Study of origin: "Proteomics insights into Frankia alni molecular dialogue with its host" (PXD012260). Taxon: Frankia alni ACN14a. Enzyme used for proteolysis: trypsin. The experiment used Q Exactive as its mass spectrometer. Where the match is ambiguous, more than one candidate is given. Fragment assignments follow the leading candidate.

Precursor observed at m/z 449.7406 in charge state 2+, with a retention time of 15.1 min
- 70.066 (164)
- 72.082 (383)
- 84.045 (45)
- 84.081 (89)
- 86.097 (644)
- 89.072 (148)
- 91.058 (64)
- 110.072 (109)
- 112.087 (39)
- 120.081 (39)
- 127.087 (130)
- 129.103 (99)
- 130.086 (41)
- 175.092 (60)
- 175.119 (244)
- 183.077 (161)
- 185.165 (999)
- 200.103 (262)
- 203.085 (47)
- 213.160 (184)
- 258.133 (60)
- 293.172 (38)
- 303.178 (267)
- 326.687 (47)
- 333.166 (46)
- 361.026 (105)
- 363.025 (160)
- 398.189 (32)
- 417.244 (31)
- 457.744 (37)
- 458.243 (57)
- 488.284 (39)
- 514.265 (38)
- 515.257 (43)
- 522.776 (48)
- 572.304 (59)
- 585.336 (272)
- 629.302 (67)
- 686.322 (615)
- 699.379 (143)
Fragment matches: 70.066 -> Imm-P, 72.082 -> Imm-V, 86.097 -> Imm-L/I, 112.087 -> Imm-R-NH3, 175.119 -> y1, 185.165 -> a2, 213.160 -> b2, 258.133 -> y5 2+, 303.178 -> y3, 515.257 -> y5, 629.302 -> y7, 686.322 -> y8
Candidates:
- LVGGGPDGAR | good
Modified residues: none
Calculated monoisotopic mass: 897.4668 Da
Precursor error: -0.2 ppm
Observed mass: 897.467 Da
Residues the ladder does not order: L1-V2, P6-D7, G8-A9